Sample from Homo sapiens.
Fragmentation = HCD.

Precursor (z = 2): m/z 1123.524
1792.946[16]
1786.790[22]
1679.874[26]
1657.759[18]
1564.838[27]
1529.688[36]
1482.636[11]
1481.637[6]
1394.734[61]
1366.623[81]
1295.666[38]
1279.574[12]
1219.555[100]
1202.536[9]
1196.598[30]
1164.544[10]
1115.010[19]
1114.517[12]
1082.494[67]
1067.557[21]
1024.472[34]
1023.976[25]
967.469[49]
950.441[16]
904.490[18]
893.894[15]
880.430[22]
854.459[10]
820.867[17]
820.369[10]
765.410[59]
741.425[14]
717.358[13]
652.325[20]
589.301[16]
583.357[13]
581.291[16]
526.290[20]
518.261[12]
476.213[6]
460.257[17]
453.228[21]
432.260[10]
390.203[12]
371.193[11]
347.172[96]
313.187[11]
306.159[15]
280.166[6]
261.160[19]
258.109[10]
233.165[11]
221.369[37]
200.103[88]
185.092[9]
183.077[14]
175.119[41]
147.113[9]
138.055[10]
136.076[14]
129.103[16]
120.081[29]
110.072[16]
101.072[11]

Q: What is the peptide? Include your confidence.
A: AQFLEQYFHDSDLAQFMR
Assignment confidence: firm

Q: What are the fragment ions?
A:
101.072 imm(Q)
110.072 imm(H)
120.081 imm(F)
136.076 imm(Y)
175.119 y(1)
183.077 b(2)-NH3
200.103 b(2)
233.165 int. FL-CO
258.109 int. EQ
261.160 int. FL
306.159 y(2)
313.187 int. LAQ
347.172 b(3)
371.193 int. LEQ
390.203 int. FLE
432.260 a(4)
453.228 y(3)
460.257 b(4)
518.261 int. QFLE
581.291 y(4)
589.301 b(5)
652.325 y(5)
717.358 b(6)
765.410 y(6)
820.369 y(13)-H2O 2+
820.867 y(13)-NH3 2+
880.430 b(7)
893.894 y(14) 2+
950.441 y(15) 2+
967.469 y(8)
1023.976 y(16) 2+
1024.472 y(16) 2+ iso1
1082.494 y(9)
1114.517 precursor-H2O 2+
1115.010 precursor-NH3 2+
1164.544 b(9)
1202.536 y(10)-NH3
1219.555 y(10)
1279.574 b(10)
1481.637 b(12)
1529.688 y(12)
1657.759 y(13)
1786.790 y(14)

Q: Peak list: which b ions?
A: b2, b3, b4, b5, b6, b7, b9, b10 and b12.

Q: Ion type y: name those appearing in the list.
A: y1, y2, y3, y4, y5, y6, y8, y9, y10, y12, y13, y14, y15 and y16.

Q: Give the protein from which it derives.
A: Tripeptidyl-peptidase 1 (TPP1, O14773), residues 228 to 245.